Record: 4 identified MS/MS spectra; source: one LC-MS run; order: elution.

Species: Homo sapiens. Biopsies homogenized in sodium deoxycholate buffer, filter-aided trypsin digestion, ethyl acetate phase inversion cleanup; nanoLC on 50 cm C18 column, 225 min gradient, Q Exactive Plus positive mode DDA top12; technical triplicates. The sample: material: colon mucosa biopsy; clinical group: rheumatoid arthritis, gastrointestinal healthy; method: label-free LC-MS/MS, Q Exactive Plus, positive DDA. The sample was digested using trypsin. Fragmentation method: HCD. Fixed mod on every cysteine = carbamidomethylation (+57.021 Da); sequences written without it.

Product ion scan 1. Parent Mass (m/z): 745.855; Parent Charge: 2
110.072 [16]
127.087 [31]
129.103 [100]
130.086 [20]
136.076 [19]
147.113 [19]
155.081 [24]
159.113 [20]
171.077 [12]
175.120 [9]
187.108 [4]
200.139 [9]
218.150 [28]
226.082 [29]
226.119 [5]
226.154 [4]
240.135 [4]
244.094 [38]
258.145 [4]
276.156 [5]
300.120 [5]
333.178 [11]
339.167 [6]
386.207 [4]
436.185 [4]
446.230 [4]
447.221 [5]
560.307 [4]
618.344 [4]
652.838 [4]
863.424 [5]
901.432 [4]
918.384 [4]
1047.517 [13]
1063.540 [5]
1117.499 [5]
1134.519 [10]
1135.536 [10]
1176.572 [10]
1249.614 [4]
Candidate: ENLSDEDKLNN[+0.9840]AK (confidence 98%)
Calculated mass: 1489.6896 Da
Backbone bonds with an ion: 7 of 12
Fragment annotation:
y1-H2O: 129.103
y1-NH3: 130.086
y1: 147.113
y2-H2O: 200.139
y2: 218.150
b2-H2O: 226.082
b2: 244.094
y3: 333.178
b3-H2O: 339.167
y4: 447.221
y5: 560.307
y10-NH3: 1117.499
y10: 1134.519

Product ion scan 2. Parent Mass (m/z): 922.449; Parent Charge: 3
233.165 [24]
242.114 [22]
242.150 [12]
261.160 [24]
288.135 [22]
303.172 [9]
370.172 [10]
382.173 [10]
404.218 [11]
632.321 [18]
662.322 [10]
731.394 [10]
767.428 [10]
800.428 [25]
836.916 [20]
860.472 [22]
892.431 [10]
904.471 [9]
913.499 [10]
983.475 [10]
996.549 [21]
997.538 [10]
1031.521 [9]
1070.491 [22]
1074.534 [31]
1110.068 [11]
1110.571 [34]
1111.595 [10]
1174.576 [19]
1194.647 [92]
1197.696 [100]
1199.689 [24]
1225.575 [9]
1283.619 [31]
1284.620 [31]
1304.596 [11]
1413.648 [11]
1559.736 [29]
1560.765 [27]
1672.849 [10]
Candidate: GTTGTQ[+0.9840]ASFLQLFEGDDHKVEQLDK (confidence 85%); alternatively GTTGTQASFLQ[+0.9840]LFEGDDHKVEQLDK (confidence 5%)
The site of the modification is ambiguous.
Calculated mass: 2764.3192 Da
Backbone bonds with an ion: 9 of 24
Fragment annotation under the best match:
b3-H2O: 242.114
y5: 632.321
y6: 731.394
y14^2+: 836.916
y15-NH3^2+: 892.431
y8: 996.549
y18^2+: 1074.534
y19^2+: 1110.068
y20^2+: 1174.576
y11: 1283.619
y11 iso1: 1284.620
y13: 1559.736

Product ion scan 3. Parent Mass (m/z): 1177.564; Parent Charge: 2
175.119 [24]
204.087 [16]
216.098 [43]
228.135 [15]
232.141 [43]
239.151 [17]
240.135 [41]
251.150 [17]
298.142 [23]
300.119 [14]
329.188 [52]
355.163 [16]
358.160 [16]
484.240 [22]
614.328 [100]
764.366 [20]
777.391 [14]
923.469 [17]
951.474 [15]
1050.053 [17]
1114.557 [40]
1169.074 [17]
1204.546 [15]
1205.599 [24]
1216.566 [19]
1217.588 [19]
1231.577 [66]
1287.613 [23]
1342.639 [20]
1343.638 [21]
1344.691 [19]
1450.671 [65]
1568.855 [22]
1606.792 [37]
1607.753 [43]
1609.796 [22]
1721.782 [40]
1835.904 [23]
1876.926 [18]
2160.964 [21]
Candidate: QKDFLDGVYAFEYYPSTPGR as its M+1 isotope (confidence 90%)
Calculated mass: 2352.1063 Da
Backbone bonds with an ion: 8 of 19
Fragment annotation:
y1: 175.119
y2: 232.141
b2-H2O: 239.151
b2-NH3: 240.135
b3-NH3: 355.163
y6: 614.328
y7: 777.391
y10: 1216.566
y11: 1287.613
y12: 1450.671
y15: 1721.782

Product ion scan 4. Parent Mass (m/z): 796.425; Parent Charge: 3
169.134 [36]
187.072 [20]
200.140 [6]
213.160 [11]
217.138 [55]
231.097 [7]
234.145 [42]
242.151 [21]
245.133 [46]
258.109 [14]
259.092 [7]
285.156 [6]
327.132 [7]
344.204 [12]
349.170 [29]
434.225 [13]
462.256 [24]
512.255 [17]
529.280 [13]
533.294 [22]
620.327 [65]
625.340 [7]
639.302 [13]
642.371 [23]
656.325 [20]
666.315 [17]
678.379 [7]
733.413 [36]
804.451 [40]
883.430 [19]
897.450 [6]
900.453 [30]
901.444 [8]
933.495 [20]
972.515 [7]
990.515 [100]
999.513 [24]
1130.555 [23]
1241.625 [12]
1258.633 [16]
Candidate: IMVANIEEVLQR[+0.9840]GEALSALDSK (confidence 99%)
Calculated mass: 2386.2414 Da
Backbone bonds with an ion: 15 of 21
Fragment annotation:
internal GE: 187.072
internal VL: 213.160
a2: 217.138
internal EE-CO: 231.097
y2: 234.145
internal LQ: 242.151
b2: 245.133
internal GEA: 258.109
internal EE: 259.092
internal VAN: 285.156
b3: 344.204
y3: 349.170
y4: 462.256
b5-NH3: 512.255
b5: 529.280
y5: 533.294
y6: 620.327
b6-NH3: 625.340
b6: 642.371
y7: 733.413
y8: 804.451
b8-NH3: 883.430
b8: 900.453
y9: 933.495
y10-H2O: 972.515
y10: 990.515
b9: 999.513
y11-NH3: 1130.555
y12-NH3: 1258.633